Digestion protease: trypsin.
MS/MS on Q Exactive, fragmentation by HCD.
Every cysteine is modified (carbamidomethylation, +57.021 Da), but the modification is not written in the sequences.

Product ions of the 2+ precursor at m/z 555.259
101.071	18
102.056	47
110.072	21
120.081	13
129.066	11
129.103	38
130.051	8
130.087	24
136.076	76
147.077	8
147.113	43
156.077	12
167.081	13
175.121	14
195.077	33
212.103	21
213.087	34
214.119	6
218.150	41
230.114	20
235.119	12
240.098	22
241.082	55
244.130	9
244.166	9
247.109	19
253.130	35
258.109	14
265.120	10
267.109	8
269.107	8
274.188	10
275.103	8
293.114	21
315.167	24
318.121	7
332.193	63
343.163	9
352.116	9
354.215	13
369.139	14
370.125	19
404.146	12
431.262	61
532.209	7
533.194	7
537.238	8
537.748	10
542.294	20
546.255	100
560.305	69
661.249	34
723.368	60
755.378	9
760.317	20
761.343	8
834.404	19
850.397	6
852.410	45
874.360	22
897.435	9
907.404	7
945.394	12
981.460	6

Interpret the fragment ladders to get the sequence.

Precursor m/z 555.259, charge 2+, neutral mass 1108.503 Da.

Starting from water plus a proton (19.018), the y series reads from the C-terminus:
y1 147.113: +128.095 = K
y2 218.150: +71.037 = A
y3 332.193: +114.043 = N
y4 431.262: +99.069 = V
y5 560.305: +129.043 = E
y6 723.368: +163.063 = Y
y7 852.410: +129.042 = E
y8 981.460: +129.050 = E
Step from the final y ion to the whole peptide (MH+): 128.05 = Q

Sequence matched: QEEYEVNAK (theoretical mass 1108.504 Da).

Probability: 0.99
Peak identities:
147.113 y1
218.150 y2
332.193 y3
431.262 y4
560.305 y5
723.368 y6
852.410 y7
981.460 y8
258.109 b2
129.103 y1-H2O
130.087 y1-NH3
315.167 y3-NH3
542.294 y5-H2O
834.404 y7-H2O
240.098 b2-H2O
241.082 b2-NH3
369.139 b3-H2O
370.125 b3-NH3
532.209 b4-H2O
533.194 b4-NH3
661.249 b5-H2O
760.317 b6-H2O
874.360 b7-H2O
945.394 b8-H2O
101.071 a1
230.114 a2
546.255 precursor-H2O++
214.119 internal-VN
265.120 internal-EY-CO
275.103 internal-EY-H2O
293.114 internal-EY
343.163 internal-EVN
102.056 imm. E
136.076 imm. Y